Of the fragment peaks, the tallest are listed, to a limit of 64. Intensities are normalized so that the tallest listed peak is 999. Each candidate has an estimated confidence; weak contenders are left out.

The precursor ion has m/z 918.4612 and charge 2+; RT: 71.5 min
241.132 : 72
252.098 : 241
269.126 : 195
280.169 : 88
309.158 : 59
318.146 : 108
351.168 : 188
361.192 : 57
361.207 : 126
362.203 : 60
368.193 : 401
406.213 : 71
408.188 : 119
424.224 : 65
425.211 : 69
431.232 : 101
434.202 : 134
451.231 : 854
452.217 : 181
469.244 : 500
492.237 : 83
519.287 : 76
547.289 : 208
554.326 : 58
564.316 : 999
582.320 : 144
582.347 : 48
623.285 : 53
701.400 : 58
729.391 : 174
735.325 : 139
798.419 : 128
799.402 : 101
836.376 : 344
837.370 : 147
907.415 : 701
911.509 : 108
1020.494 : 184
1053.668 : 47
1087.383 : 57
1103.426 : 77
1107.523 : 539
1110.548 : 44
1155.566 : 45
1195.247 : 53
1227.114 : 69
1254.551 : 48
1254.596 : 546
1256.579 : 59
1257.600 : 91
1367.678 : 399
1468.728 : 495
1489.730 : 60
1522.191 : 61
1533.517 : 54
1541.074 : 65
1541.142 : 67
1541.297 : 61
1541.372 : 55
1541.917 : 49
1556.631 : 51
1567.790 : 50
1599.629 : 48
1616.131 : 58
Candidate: (+57.02)-NPVTIFSLATNEMWR
Conf.: moderate
Also possible: none
Neutral mass: 1834.908 Da
Annotated peaks:
241.132 : 72 "a2+"
252.098 : 241 "b2-NH3+"
269.126 : 195 "b2+"
280.169 : 88 "?"
309.158 : 59 "?"
318.146 : 108 "?"
351.168 : 188 "b3-NH3+"
361.192 : 57 "y2+"
361.207 : 126 "?"
362.203 : 60 "?"
368.193 : 401 "b3+"
406.213 : 71 "?"
408.188 : 119 "?"
424.224 : 65 "?"
425.211 : 69 "?"
431.232 : 101 "?"
434.202 : 134 "?"
451.231 : 854 "b4-H2O+"
452.217 : 181 "b4-NH3+"
469.244 : 500 "b4+"
492.237 : 83 "y3+"
519.287 : 76 "?"
547.289 : 208 "?"
554.326 : 58 "a5+"
564.316 : 999 "b5-H2O+"
582.320 : 144 "b5+"
582.347 : 48 "?"
623.285 : 53 "?"
701.400 : 58 "a6+"
729.391 : 174 "b6+"
735.325 : 139 "y5+"
798.419 : 128 "b7-H2O+"
799.402 : 101 "b7-NH3+"
836.376 : 344 "y6+"
837.370 : 147 "?"
907.415 : 701 "y7+"
911.509 : 108 "b8-H2O+"
1020.494 : 184 "y8+"
1053.668 : 47 "?"
1087.383 : 57 "?"
1103.426 : 77 "?"
1107.523 : 539 "y9+"
1110.548 : 44 "?"
1155.566 : 45 "?"
1195.247 : 53 "?"
1227.114 : 69 "?"
1254.551 : 48 "?"
1254.596 : 546 "y10+"
1256.579 : 59 "?"
1257.600 : 91 "?"
1367.678 : 399 "y11+"
1468.728 : 495 "y12+"
1489.730 : 60 "?"
1522.191 : 61 "?"
1533.517 : 54 "?"
1541.074 : 65 "?"
1541.142 : 67 "?"
1541.297 : 61 "?"
1541.372 : 55 "?"
1541.917 : 49 "?"
1556.631 : 51 "?"
1567.790 : 50 "y13+"
1599.629 : 48 "?"
1616.131 : 58 "?"

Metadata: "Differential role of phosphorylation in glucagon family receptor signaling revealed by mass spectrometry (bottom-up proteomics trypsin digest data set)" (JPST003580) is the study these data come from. Sampled organism(s): Homo sapiens. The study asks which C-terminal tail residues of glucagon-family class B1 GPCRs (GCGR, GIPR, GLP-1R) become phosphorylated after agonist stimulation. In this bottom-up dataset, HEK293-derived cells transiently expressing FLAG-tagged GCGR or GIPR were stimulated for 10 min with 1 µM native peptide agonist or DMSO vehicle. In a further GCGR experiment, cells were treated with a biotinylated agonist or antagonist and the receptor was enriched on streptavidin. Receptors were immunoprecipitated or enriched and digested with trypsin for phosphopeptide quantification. The sample: strain: FreeStyle 293-F; material: cells; treatment: glucagon (1-29); dose: 1 µM; time: 10 min. The peptides come from proteins digested with trypsin.